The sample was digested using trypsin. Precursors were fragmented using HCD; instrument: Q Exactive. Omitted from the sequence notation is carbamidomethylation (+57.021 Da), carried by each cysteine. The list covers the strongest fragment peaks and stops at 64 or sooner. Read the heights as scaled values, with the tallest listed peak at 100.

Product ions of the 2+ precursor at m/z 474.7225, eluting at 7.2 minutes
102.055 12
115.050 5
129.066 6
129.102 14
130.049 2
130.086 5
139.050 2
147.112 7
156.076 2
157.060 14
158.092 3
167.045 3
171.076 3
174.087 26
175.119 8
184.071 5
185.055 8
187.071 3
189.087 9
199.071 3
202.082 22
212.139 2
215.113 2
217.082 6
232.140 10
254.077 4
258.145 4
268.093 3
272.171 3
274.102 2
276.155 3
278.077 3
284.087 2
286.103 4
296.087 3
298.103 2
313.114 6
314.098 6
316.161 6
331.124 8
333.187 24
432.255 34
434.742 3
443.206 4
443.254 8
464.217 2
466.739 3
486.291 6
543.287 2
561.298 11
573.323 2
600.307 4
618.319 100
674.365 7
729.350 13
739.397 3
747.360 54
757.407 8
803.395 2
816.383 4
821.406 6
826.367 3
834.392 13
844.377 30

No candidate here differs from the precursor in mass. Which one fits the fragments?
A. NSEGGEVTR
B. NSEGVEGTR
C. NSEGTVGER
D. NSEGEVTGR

D, NSEGEVTGR. How many b and y ions match? 7 for A, 8 for B, 7 for C and 10 for D.

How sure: 0.99
Ions assigned: 102.06 [imm(E)] | 158.09 [y1-NH3] | 174.09 [a2] | 175.12 [y1] | 184.07 [b2-H2O] | 185.06 [b2-NH3] | 187.07 [internal-EG] | 189.09 [internal-SE-CO] | 199.07 [internal-SE-H2O] | 202.08 [b2] | 215.11 [y2-NH3] | 217.08 [internal-SE] | 232.14 [y2] | 258.15 [internal-VTG] | 274.10 [internal-SEG] | 313.11 [b3-H2O] | 314.10 [b3-NH3] | 316.16 [y3-NH3] | 331.12 [b3] | 333.19 [y3] | 432.26 [y4] | 543.29 [y5-H2O] | 561.30 [y5] | 600.31 [y6-H2O] | 618.32 [y6] | 729.35 [y7-H2O] | 747.36 [y7] | 816.38 [y8-H2O] | 834.39 [y8]
Probable co-eluting peptide: KM(ox)TSPLEK (2+), giving 147.11 [y1] | 276.16 [y2] | 464.22 [b4] | 486.29 [y4] | 573.32 [y5] | 803.40 [b7] | 821.41 [y7]